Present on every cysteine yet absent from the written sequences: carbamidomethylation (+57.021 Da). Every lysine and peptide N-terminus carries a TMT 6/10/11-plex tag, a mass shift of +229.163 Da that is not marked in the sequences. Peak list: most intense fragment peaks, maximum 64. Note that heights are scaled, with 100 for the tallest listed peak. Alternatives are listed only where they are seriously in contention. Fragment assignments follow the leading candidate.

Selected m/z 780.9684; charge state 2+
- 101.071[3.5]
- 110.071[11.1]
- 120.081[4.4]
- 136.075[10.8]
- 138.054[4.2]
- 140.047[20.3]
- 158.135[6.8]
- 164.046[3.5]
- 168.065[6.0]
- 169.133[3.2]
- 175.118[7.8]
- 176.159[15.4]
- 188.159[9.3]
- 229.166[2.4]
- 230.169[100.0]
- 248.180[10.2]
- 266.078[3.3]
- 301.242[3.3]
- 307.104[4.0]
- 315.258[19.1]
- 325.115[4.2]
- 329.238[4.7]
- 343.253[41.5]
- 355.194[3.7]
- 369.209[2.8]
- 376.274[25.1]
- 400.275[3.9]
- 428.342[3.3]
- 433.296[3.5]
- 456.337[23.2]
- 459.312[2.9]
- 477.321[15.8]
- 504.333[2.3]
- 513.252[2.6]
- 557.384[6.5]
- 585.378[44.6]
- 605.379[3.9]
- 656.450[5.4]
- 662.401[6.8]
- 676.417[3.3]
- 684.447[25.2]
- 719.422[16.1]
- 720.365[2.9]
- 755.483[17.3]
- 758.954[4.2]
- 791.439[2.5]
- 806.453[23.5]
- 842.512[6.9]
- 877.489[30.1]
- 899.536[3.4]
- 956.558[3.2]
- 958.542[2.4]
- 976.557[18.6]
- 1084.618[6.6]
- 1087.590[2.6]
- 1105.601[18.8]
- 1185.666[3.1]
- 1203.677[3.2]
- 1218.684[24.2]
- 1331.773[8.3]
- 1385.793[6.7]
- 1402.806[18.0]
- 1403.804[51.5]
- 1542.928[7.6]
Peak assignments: 376.274 is y1 +K; 477.321 is y2 +T; 605.379 is y3 +Q; 662.401 is y4 +G; 719.422 is y5 +G; 806.453 is y6 +S; 877.489 is y7 +A; 976.557 is y8 +V; 1105.601 is y9 +E; 1218.684 is y10 +L; 343.253 is b1 +L; 456.337 is b2 +L; 585.378 is b3 +E; 684.447 is b4 +V; 755.483 is b5 +A; 842.512 is b6 +S; 899.536 is b7 +G; 956.558 is b8 +G; 1084.618 is b9 +Q; 1185.666 is b10 +T; 459.312 is y2-H2O; 958.542 is y8-H2O; 1087.590 is y9-H2O; 315.258 is a1; 428.342 is a2; 557.384 is a3; 656.450 is a4; 101.071 is immonium Q; 230.169 is whole tag
Candidate: LLEVASGGQTK
Assignment confidence: almost certain
Next best: none close
Mods: only the fixed ones
Elemental formula: C63[13C]8H123N15[15N]2O21
Calculated monoisotopic mass: 1559.9289 Da
Error: -4.2 ppm
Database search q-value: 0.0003
From protein: RING-type domain-containing protein (NEMVEDRAFT_v1g198272, A7RK42)
Precursor neutral mass: 1559.922 Da
Order not shown by the fragments: none

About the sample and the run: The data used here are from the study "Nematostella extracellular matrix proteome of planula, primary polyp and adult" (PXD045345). The biological material was derived from Nematostella vectensis. Sample details: material: decellularized mesoglea (extracellular matrix). Peptides were generated by digestion with trypsin. The experiment used Q Exactive as its mass spectrometer.